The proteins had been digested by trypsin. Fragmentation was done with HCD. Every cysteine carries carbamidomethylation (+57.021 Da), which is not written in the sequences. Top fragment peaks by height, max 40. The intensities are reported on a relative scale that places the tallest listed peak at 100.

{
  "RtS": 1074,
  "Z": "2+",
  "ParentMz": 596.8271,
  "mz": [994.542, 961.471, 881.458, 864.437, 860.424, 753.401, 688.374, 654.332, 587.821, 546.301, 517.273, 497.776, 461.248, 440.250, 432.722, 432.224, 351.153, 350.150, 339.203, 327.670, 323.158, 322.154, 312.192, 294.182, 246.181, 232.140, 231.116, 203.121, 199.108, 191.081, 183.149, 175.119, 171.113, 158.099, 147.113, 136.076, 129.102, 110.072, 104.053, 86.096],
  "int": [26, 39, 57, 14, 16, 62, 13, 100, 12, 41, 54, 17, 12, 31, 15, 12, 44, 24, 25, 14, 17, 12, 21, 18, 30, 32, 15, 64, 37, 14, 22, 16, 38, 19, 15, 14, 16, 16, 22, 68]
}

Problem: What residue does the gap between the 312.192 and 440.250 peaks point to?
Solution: The interval measures 128.058 and matches glutamine (Q), residue mass 128.059.

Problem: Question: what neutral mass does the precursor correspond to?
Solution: Subtract 1.00728 from the m/z and multiply the result by 2: 1191.640 Da.

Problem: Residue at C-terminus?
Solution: It is arginine (R).

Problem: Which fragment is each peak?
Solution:
y1 +R	175.119
y2 +G	232.140
y5 +GVE	517.273
y6 +H	654.332
y6^2+	327.670
y7 +V	753.401
y8 +Q	881.458
y9 +I	994.542
y9^2+	497.776
y10^2+ +P	546.301
b2 +TP	199.108
b3 +I	312.192
b4 +Q	440.250
y8-NH3	864.437
y8-H2O^2+	432.224
y8-NH3^2+	432.722
b3-H2O	294.182
a2	171.113
prec-H2O^2+	587.821
int(PIQ)	339.203
imm. L/I	86.096
imm. H	110.072

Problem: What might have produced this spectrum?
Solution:
  TPIQVHGVEGR [very high]

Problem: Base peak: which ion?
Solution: Peak at m/z 654.332, assigned y6: the last 6 residues (HGVEGR), charge 1+.

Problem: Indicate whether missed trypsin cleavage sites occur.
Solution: No missed cleavages.